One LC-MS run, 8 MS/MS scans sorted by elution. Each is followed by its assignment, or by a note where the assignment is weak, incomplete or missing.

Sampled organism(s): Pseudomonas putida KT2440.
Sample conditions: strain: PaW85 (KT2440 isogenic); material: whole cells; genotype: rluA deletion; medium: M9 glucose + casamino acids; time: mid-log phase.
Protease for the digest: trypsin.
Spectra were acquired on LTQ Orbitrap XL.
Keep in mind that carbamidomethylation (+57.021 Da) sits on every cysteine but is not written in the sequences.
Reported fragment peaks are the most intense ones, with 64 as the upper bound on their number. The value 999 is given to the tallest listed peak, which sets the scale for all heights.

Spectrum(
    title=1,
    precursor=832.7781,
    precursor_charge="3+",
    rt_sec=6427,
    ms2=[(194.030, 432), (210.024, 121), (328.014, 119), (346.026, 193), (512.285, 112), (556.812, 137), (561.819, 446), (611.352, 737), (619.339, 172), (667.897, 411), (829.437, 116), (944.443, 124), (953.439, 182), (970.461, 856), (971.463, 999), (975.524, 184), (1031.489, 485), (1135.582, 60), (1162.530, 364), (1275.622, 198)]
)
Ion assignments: y9 (829.437) | y10 +N[+0.9840] (944.443) | y11 +S (1031.489) | y12 +M (1162.530) | y13 +I (1275.622) | b10++ (512.285) | b11++ +V (561.819) | b12++ +V (611.352) | b13++ +I (667.897)
Call: VKGQARPGTQVVIMSN[+0.9840]GGFGGLHGK, 0.85
Mods: deamidation on N16; Intensity explained: 46%; Bonds covered: 7 of 24

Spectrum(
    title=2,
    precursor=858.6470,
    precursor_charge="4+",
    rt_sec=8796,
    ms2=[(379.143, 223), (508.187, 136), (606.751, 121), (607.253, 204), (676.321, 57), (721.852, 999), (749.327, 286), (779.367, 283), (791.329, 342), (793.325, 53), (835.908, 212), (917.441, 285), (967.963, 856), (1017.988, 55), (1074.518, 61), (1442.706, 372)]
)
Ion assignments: y13 (1442.706) | y13++ (721.852) | y14++ +D (779.367) | y15++ +I (835.908) | y16++ +Y (917.441) | y17++ +T (967.963) | y19++ +NV (1074.518) | b3 +CAF (379.143) | b4 +E (508.187) | b5 +V (607.253) | b7 +AA (749.327)
Call: CAFEVAAYDQGANVTYIDPNSSQIGHKESMK as its M+1 isotope, 0.90
Mods: only the fixed ones; Intensity explained: 86%; Bonds covered: 10 of 30

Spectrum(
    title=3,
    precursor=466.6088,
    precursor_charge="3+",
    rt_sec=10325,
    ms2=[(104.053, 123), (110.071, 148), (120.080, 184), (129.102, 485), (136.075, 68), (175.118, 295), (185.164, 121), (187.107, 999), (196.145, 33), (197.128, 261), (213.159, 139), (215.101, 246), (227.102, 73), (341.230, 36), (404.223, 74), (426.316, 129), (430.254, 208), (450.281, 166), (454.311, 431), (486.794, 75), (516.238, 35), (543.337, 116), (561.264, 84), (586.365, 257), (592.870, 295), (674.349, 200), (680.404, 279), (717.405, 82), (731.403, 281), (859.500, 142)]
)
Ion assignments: y1 +R (175.118) | y5 (586.365) | y6 +M (717.405) | b3 +RLA (341.230) | b4 +I (454.311) | b6 +PE (680.404) | a4 (426.316) | M immonium (104.053)
Call: RLAIPEMNALLR as its M+1 isotope, 0.90
Mods: none; Intensity explained: 27%; Bonds covered: 5 of 11

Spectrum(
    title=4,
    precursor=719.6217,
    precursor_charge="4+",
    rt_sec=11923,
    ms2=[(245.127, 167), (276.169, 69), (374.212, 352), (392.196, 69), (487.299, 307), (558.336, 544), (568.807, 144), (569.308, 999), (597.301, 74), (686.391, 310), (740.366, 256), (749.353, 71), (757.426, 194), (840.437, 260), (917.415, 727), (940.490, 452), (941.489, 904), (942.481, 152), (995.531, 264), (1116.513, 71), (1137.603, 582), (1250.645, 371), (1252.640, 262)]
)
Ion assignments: y3 +AQR (374.212) | y4 +L (487.299) | y5 +A (558.336) | y6 +Q (686.391) | y7 +A (757.426) | y10 +DDE (1116.513) | y19++ (940.490) | b10 (995.531) | b13 +PSA (1250.645)
Call: IGFAVAHAIDPSAPAVAGLDDEAQALAQR as its M+1 isotope, 0.90
Mods: none; Intensity explained: 38%; Bonds covered: 8 of 28

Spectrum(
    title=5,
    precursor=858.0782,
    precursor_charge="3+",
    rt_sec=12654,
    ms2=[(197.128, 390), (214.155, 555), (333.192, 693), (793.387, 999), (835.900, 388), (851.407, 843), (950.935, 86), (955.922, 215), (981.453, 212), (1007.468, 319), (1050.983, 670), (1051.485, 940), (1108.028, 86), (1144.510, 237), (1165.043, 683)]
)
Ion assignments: y2 +WK (333.192) | y6 (793.387) | y8 +GM (981.453) | y9 +Y (1144.510) | y14++ (835.900) | y16++ +DD (950.935) | y17++ +L (1007.468) | y18++ +S (1050.983) | y20++ +DL (1165.043) | a2 (214.155) | prec-H2O+++ (851.407) | y18++ iso1 (1051.485)
Call: QLDLSLDDAREAVYGMPYAEWK as its M+2 isotope, 0.40 or QIDLSLDDAREAVYGMPYAEWK as its M+2 isotope, 0.40 or QVELSLDDAREAVYGMPYAEWK as its M+2 isotope, 0.10

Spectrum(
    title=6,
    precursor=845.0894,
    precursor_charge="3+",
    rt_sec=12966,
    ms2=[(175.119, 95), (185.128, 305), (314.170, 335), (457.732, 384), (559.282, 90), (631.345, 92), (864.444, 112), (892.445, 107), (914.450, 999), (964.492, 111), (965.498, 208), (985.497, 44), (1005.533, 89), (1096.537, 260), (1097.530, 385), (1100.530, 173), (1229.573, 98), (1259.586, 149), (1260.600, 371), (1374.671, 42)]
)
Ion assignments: y6 (631.345) | y9 +PAD (914.450) | y9++ (457.732) | y10 +A (985.497) | y11 +D (1100.530) | y12 +E (1229.573) | b7 (892.445) | b8 +L (1005.533) | internal AL (185.128)
Call: TPHWALWLQGLEDAPADGQAVEK as its M+1 isotope, 0.90
Mods: none; Intensity explained: 51%; Bonds covered: 7 of 22

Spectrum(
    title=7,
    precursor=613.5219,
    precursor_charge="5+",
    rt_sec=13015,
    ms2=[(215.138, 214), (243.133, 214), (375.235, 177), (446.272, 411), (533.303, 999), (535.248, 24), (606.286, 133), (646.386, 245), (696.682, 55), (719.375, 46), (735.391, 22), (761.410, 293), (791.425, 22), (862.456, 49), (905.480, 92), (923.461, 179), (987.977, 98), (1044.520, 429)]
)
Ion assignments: y3 +SIR (375.235) | y4 +A (446.272) | y5 +S (533.303) | y6 +L (646.386) | y7 +D (761.410) | y8 +T (862.456) | b2 +IE (243.133) | b14++ (791.425) | b16++ +VE (905.480) | b18++ +YD (1044.520) | b18+++ (696.682) | a2 (215.138)
Call: IEELGIHTNPNLHLVEYDLTDLSASIR as its M+1 isotope, 0.90
Mods: none; Intensity explained: 86%; Bonds covered: 10 of 26

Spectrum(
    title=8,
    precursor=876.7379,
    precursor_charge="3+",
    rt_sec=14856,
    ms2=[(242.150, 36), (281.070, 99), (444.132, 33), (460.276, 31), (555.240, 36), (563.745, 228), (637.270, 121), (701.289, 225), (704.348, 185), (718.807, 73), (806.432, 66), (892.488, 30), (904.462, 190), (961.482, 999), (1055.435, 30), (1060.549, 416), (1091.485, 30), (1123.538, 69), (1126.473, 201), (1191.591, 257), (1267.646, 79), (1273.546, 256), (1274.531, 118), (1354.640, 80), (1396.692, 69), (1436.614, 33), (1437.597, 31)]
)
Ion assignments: -
Call: unassigned